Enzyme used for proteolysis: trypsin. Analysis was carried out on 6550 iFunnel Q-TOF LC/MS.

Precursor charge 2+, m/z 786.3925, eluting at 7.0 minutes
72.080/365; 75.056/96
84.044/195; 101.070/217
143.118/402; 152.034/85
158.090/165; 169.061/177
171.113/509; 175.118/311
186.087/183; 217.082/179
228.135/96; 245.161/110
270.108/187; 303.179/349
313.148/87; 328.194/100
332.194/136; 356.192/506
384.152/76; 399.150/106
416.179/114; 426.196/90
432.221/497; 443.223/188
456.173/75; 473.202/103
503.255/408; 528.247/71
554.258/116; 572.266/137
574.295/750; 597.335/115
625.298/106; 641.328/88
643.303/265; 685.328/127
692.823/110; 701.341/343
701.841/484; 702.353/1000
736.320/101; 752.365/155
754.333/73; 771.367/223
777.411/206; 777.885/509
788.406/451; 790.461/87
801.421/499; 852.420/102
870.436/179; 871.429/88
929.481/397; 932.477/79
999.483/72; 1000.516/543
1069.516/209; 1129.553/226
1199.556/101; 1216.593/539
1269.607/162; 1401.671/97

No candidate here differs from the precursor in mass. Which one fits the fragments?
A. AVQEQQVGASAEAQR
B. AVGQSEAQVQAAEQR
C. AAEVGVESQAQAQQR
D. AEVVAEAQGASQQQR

Select B (AVGQSEAQVQAAEQR). Count the b and y ions that match: 9 for A, 23 for B, 4 for C and 3 for D.

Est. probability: 99%
Assigned peaks: y1 +R (175.118) | y2 +Q (303.179) | y3 +E (432.221) | y4 +A (503.255) | y5 +A (574.295) | y6 +Q (702.353) | y7 +V (801.421) | y8 +Q (929.481) | y9 +A (1000.516) | y10 +E (1129.553) | y11 +S (1216.593) | y13 +GQ (1401.671) | y13^2 (701.341) | b2 +AV (171.113) | b3 +G (228.135) | b4 +Q (356.192) | b5 +S (443.223) | b6 +E (572.266) | b7 +A (643.303) | b8 +Q (771.367) | b9 +V (870.436) | b11 +QA (1069.516) | b13 +AE (1269.607) | y1-17 (158.090) | y6-17 (685.328) | y11-17 (1199.556) | y13-17^2 (692.823) | b5-17 (426.196) | b6-18 (554.258) | b7-18 (625.298) | b8-17 (754.333) | b9-18 (852.420) | a2 (143.118) | precursor-17^2 (777.885) | int. GQ (186.087) | int. SE (217.082) | int. QSEA (416.179) | imm V (72.080) | imm E-18 (84.044) | imm Q (101.070) | y13^2 isotope (701.841)